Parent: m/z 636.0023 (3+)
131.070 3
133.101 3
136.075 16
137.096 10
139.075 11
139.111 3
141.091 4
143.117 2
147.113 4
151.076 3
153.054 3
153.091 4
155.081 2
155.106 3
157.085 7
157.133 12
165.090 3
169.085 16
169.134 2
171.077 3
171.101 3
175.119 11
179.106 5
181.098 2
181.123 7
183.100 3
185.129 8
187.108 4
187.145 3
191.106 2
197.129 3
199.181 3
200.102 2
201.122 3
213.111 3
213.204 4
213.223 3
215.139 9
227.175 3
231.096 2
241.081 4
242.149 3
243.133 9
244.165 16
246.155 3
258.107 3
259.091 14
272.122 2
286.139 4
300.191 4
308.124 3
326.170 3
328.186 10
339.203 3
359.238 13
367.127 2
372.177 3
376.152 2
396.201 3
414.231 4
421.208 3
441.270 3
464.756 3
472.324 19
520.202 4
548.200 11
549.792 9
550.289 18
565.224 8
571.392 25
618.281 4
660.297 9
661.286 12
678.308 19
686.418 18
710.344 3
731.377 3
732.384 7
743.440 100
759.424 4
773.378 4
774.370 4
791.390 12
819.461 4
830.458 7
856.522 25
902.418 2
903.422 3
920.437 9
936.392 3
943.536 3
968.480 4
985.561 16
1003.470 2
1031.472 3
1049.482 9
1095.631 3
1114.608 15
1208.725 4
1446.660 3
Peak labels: 175.119 y1 +R | 246.155 y2 +A | 359.238 y3 +L | 472.324 y4 +L | 571.392 y5 +V | 686.418 y6 +D | 743.440 y7 +G | 856.522 y8 +I | 985.561 y9 +E | 1114.608 y10 +E | 258.107 b2 +QE | 565.224 b5 +SGY | 678.308 b6 +L | 791.390 b7 +I | 920.437 b8 +E | 1049.482 b9 +E | 241.081 b2-NH3 | 548.200 b5-NH3 | 660.297 b6-H2O | 661.286 b6-NH3 | 773.378 b7-H2O | 774.370 b7-NH3 | 902.418 b8-H2O | 1031.472 b9-H2O | 157.133 internal-LA-CO | 185.129 internal-LA | 199.181 internal-LI-CO | 215.139 internal-IE-CO | 227.175 internal-LI | 231.096 internal-EE-CO | 243.133 internal-IE | 259.091 internal-EE | 272.122 internal-GDV | 286.139 internal-IGD | 308.124 internal-SGY | 328.186 internal-DVL | 372.177 internal-IEE | 421.208 internal-SGYL | 441.270 internal-DVLL | 136.075 imm(Y) | 903.422 b8-H2O iso1
Putative IDs:
* QESGYLIEEIGDVLLAR at M+1 [probable, 90%]
Molecular formula: C84H137N21O29 | Bond coverage: 13 of 16 | Protein match: Rho guanine nucleotide exchange factor 1 (ARHGEF1, Q92888) | Position in protein: 483-499 | Taxon: Homo sapiens

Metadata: The sample was sourced from Homo sapiens. The sample: material: lung tissue; clinical group: adjacent non-malignant lung tissue; method: nanoLC-MS/MS, Q Exactive Plus, data-dependent, label-free. Protein digestion was performed with trypsin. Precursor fragmentation: HCD.